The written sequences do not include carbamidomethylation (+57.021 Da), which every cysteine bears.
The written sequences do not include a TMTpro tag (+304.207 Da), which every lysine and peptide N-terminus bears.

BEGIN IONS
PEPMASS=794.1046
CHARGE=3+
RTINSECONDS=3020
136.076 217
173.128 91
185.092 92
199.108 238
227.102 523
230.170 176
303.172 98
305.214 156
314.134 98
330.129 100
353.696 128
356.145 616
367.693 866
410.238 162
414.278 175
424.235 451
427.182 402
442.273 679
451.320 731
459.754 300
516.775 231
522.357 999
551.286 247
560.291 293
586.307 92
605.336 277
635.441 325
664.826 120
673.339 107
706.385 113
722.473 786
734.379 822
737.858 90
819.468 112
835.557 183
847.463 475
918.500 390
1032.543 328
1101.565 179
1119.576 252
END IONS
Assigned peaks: 451.320 y1+ +K | 522.357 y2+ +A | 635.441 y3+ +L | 722.473 y4+ +S | 835.557 y5+ +I | 442.273 b1+ +H | 605.336 b2+ +Y | 303.172 b2++ | 734.379 b3+ +E | 367.693 b3++ | 847.463 b4+ +I | 424.235 b4++ | 918.500 b5+ +A | 459.754 b5++ | 1032.543 b6+ +N | 516.775 b6++ | 1119.576 b7+ +S | 560.291 b7++ | 673.339 b9++ +PE | 737.858 b10++ +E | 1101.565 b7-H2O+ | 551.286 b7-H2O++ | 664.826 b9-NH3++ | 414.278 a1+ | 706.385 a3+ | 819.468 a4+ | 185.092 internal-SP | 199.108 internal-PE-CO | 227.102 internal-PE | 314.134 internal-SPE | 330.129 internal-EEA | 356.145 internal-PEE | 427.182 internal-PEEA | 136.076 Y immonium | 305.214 whole tag
Best match: HYEIANSPEEAISLAK, near certain, 99%
Molecular formula: C94[13C]14H172N22[15N]4O33
Calculated mass: 2379.2931 Da
Bond coverage: 14 of 15
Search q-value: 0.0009
Species: Homo sapiens
Cleavage: one end was not made by the enzyme
Order not fixed by the main ion series: P8-E9

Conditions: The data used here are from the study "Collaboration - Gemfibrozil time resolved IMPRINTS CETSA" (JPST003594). Source organism: Homo sapiens. Time-resolved IMPRINTS-CETSA (thermal shift proteomics) study of PC3 prostate cancer cells treated with 1 mM gemfibrozil, to find proteins whose thermal stability changes over time after treatment. DMSO control and four treatment times (30 min, 2 h, 6 h, 12 h) in three biological replicates were TMT16-multiplexed per heating temperature and fractionated before LC-MS. Sample conditions: strain: PC3; fraction: 8. The peptides come from proteins digested with trypsin. The fragmentation method was HCD, and the measurements were made on Q Exactive.